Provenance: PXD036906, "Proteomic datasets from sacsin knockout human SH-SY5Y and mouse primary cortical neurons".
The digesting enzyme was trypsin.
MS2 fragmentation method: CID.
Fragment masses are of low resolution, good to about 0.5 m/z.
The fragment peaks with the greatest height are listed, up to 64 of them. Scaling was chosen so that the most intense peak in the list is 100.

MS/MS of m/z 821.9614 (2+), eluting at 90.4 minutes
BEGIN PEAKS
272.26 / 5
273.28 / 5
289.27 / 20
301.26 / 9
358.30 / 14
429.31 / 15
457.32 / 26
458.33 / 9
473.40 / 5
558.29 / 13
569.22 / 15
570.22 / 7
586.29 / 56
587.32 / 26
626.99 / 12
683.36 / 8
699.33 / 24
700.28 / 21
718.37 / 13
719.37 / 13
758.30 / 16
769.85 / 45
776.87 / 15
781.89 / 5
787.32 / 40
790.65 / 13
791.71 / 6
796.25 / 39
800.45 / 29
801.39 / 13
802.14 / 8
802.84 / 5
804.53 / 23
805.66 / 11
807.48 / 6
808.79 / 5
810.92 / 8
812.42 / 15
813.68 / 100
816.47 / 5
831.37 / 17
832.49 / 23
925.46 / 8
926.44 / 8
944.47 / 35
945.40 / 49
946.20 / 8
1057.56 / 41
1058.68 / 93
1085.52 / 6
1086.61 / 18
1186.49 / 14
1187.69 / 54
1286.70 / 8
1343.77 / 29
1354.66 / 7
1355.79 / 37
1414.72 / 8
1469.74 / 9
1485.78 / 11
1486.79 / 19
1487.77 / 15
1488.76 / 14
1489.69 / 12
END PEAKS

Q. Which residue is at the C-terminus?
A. Arginine, written R.

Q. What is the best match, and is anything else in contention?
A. (tmt)-AGVTC(cam)IILPAENR
ID confidence: very strong, 99%

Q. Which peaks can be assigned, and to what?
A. 289.27: y2; 586.29: y5; 699.33: y6; 812.42: y7; 925.46: y8; 1085.52: y9; 1186.49: y10; 301.26: b1; 358.30: b2; 457.32: b3; 558.29: b4; 718.37: b5; 831.37: b6; 944.47: b7; 1057.56: b8; 1354.66: b11; 569.22: y5-NH3; 926.44: b7-H2O; 429.31: a3; 458.33: b3 13C; 570.22: y5-NH3 13C; 587.32: y5 13C

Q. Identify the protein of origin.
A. Lon protease homolog, mitochondrial (Lonp1, Q8CGK3), residues 894 to 906.

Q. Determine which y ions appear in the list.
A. y2, y5, y6, y7, y8, y9 and y10.